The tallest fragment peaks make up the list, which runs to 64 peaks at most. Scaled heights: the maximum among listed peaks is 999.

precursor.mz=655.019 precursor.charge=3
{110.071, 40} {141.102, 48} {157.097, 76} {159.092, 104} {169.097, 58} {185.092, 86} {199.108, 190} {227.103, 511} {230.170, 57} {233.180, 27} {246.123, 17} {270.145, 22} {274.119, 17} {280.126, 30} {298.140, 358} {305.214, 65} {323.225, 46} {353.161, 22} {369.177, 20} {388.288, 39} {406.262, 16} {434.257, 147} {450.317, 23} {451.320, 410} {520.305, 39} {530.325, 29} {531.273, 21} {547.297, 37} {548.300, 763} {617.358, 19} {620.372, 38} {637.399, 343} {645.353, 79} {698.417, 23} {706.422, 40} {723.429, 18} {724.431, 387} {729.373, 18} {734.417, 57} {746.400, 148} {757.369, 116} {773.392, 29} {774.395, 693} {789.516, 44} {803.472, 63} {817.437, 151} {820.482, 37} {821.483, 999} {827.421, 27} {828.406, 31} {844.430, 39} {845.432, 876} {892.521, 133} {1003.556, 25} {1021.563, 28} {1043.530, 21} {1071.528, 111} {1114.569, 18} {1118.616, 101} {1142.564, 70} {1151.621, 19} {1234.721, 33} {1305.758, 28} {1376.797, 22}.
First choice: (tmtpro)-ENPEAPEAPSWK(tmtpro)
Chance of being right: 99%
Elemental formula: C76[13C]14H137N17[15N]4O27 | Matched intensity: 91% | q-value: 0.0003 | Precursor neutral mass: 1962.035 Da
Fragment ions: 821.483 (y4), 845.432 (b5), 548.300 (b2), 774.395 (b4), 227.103 (PE internal), 451.320 (y1), 724.431 (y3), 298.140 (PEA internal), 637.399 (y2), 199.108 (PE-CO internal), 817.437 (a5), 746.400 (a4), 434.257 (b1), 892.521 (y5), 757.369 (b4-NH3), 1071.528 (b7), 159.092 (imm(W)), 1118.616 (y7), 185.092 (PS internal), 645.353 (b3), 157.097 (PS-CO internal), 1142.564 (b8), 305.214 (cleaved tag), 803.472 (y4-H2O), 169.097 (AP internal), 141.102 (AP-CO internal), 706.422 (y3-H2O), 520.305 (a2), 620.372 (y2-NH3), 828.406 (b5-NH3), 1021.563 (y6), 827.421 (b5-H2O), 1003.556 (y6-H2O), 531.273 (b2-NH3), 1043.530 (a7), 369.177 (APEA internal), 617.358 (a3), 1114.569 (a8), 246.123 (SW-CO internal), 274.119 (SW internal), 406.262 (a1)

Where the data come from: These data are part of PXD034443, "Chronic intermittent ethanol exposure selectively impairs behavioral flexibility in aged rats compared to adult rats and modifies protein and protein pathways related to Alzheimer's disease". Organism(s): Rattus norvegicus. Sample details: material: hippocampus; time: young adult (8 weeks old at start); tmt mix: ethanol gavage and water gavage rats; fraction: 18. The enzyme used for digestion was trypsin. Instrument of acquisition: Q Exactive HF.